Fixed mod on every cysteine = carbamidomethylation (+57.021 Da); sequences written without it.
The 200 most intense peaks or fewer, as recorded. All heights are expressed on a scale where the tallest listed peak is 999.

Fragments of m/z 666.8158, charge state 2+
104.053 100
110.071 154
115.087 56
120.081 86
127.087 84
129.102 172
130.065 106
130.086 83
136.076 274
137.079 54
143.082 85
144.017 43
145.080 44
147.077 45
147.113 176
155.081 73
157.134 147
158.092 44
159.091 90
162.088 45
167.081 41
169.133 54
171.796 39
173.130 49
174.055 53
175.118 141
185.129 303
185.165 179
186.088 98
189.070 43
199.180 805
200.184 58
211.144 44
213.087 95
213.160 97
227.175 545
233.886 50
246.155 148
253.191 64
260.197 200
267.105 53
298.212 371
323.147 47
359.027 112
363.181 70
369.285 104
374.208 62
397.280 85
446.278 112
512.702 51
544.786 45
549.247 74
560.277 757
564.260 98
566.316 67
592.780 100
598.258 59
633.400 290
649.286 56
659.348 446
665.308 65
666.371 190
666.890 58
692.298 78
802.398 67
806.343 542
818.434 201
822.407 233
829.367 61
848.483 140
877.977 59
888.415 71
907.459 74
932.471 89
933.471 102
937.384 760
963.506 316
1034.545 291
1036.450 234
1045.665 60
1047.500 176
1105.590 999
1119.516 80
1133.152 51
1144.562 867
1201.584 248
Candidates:
  MGPDNGSEVWLK [99%]
Modified residues: none | Calculated mass: 1331.6180 Da | Precursor mass error: -0.7 ppm | Matched intensity: 19% | Backbone bonds with an ion: 8 of 11 | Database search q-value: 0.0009 | Observed mass: 1331.617 Da
Ions assigned: 104.05 [M immonium], 129.10 [y1-H2O+], 130.09 [y1-NH3+], 147.11 [y1+], 159.09 [W immonium], 189.07 [b2+], 260.20 [y2+], 446.28 [y3+], 592.78 [y11-NH3++], 818.43 [y7+], 932.47 [y8+], 933.47 [y8+ M+1], 1047.50 [y9+], 1144.56 [y10+], 1201.58 [y11+]
Likely also present: LALVMGAEGEGMR/2 at m/z 667.33, with 175.12 [y1+], 185.13 [b2+], 298.21 [b3+], 363.18 [y3+], 397.28 [b4+], 549.25 [y5+], 806.34 [y8+], 937.38 [y9+], 1036.45 [y10+]

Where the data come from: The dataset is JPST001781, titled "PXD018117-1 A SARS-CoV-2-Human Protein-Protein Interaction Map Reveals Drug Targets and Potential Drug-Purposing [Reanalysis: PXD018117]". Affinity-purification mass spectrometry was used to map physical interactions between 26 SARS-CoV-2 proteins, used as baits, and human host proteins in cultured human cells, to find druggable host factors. Proteins were cut into peptides with trypsin. Instrument used: Q Exactive Plus.